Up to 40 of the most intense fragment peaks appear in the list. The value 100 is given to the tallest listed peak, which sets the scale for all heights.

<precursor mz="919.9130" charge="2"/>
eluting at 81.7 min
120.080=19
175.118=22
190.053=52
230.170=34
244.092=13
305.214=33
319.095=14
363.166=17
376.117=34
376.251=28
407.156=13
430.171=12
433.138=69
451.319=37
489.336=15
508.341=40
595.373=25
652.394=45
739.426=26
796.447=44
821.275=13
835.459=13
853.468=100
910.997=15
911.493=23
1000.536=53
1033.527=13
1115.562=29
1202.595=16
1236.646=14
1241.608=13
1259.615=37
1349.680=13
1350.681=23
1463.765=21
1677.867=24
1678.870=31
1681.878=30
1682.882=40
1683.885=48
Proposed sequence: [+42.0106]-M[+15.9949]EGGFGSDFGGSGSGK[+304.2071] (prob. 0.99)
Mods: acetylation on the N-terminus, oxidation on M1 and a TMTpro tag on K16 | Molecular formula: C71[13C]7H116N18[15N]2O29S | Calculated mass: 1837.8113 Da | Share of listed intensity explained: 64% | Protein match: Mitochondrial import inner membrane translocase subunit Tim13 (TIMM13, Q9Y5L4) | Protein's organism: Homo sapiens | Residues whose order the peaks leave open: none
Marked peaks: imm(F) 120.080; b1 190.053; internal EGG 244.092; tag ion 305.214; b2 319.095; b3 376.117; internal FGSD 407.156; b4 433.138; y1 451.319; y2 508.341; y3 595.373; y4 652.394; y5 739.426; y6 796.447; b8-H2O 821.275; y7-H2O 835.459; y7 853.468; y8 1000.536; y9 1115.562; y10 1202.595; y11-H2O 1241.608; y11 1259.615

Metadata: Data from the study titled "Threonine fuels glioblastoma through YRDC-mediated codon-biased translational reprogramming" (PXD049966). Biological source: Homo sapiens. The study asks how threonine and the tRNA t6A-modifying enzyme YRDC support elevated translation in glioblastoma stem cells. Proteomes of patient-derived glioblastoma stem cells grown in control or threonine-altered medium were compared using multiplexed TMTpro labelling. Recorded for this sample: strain: GSC456; material: glioblastoma stem cells; health: glioblastoma; fraction: 04. Digestion was done with trypsin. Setup: Orbitrap Fusion Lumos, HCD.